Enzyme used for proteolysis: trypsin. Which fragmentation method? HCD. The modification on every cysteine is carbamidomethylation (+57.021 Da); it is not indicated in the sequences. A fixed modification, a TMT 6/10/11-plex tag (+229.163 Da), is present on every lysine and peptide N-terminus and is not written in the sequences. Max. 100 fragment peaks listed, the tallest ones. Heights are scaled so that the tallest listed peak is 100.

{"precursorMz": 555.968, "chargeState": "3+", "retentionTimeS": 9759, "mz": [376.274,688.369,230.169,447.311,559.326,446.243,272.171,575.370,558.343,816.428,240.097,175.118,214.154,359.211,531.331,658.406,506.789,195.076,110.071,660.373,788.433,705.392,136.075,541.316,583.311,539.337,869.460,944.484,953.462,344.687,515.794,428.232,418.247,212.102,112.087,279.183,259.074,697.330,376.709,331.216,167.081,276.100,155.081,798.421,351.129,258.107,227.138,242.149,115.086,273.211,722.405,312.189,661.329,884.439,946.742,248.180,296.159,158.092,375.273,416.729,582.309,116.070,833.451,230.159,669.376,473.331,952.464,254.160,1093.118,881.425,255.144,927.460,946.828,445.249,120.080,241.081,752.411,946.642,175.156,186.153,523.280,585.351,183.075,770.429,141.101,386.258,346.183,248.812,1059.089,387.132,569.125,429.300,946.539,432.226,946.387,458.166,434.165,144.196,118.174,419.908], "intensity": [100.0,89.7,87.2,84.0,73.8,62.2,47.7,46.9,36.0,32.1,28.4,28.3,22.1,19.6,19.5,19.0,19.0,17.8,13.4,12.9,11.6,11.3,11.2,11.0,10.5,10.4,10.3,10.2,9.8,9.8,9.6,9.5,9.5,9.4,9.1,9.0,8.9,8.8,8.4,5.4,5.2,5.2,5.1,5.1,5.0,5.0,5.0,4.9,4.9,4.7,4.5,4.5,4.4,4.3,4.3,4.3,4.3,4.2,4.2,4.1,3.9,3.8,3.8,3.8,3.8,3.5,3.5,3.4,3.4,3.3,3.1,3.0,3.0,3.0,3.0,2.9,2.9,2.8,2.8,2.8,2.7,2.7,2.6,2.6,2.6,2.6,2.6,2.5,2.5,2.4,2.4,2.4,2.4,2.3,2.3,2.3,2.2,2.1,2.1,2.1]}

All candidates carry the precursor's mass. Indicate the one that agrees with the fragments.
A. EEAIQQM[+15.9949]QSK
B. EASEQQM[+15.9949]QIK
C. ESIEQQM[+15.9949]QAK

Answer: C
b and y ions with a match: 2 for A, 2 for B and 10 for C.

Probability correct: 99%
Assigned peaks: whole tag (230.169), int(EQ-H2O) (240.097), int(EQ) (258.107), int(QM[+15.9949]) (276.100), a1 (331.216), b1 (359.211), y1 (376.274), a2 (418.247), b2-H2O (428.232), y2-H2O (429.300), b2 (446.243), y2 (447.311), a3 (531.331), b3-H2O (541.316), y3-NH3 (558.343), b3 (559.326), y3 (575.370), y4-CH4SO (658.406), a4 (660.373), b4 (688.369), y4 (722.405), a5 (788.433), b5-H2O (798.421), b5 (816.428), b6-NH3 (927.460), b6 (944.484)